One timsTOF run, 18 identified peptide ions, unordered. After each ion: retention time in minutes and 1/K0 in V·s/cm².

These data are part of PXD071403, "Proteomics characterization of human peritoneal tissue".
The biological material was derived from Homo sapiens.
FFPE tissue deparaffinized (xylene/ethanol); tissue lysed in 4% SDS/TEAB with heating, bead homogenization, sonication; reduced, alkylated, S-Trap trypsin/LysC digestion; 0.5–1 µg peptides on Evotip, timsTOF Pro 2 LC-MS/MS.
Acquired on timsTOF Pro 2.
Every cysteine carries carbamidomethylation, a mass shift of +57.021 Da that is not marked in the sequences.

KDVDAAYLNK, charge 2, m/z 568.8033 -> 1/K0 0.883, RT 9.9 min
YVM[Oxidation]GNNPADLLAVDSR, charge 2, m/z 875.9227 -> 1/K0 1.038, RT 26.9 min
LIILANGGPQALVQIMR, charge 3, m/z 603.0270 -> 1/K0 0.892, RT 37.8 min
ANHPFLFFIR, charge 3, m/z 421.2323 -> 1/K0 0.731, RT 33.8 min
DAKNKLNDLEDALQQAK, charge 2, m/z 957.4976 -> 1/K0 1.137, RT 26.4 min
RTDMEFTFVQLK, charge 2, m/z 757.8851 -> 1/K0 1.029, RT 29.8 min
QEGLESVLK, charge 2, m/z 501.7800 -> 1/K0 0.832, RT 21.0 min
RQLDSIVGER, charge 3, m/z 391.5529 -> 1/K0 0.712, RT 13.4 min
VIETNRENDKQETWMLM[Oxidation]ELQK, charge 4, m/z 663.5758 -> 1/K0 0.884, RT 26.0 min
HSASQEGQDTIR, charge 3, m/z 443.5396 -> 1/K0 0.776, RT 5.4 min
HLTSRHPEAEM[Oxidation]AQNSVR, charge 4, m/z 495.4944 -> 1/K0 0.807, RT 6.4 min
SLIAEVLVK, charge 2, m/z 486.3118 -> 1/K0 0.834, RT 30.4 min
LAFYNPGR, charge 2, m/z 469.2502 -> 1/K0 0.828, RT 19.7 min
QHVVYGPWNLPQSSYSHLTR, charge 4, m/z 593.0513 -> 1/K0 0.831, RT 26.8 min
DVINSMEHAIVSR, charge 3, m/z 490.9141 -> 1/K0 0.765, RT 30.6 min
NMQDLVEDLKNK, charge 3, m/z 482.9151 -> 1/K0 0.769, RT 27.1 min
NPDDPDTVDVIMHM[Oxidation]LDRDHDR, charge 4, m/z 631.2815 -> 1/K0 0.845, RT 29.8 min
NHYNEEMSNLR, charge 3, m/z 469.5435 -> 1/K0 0.750, RT 11.9 min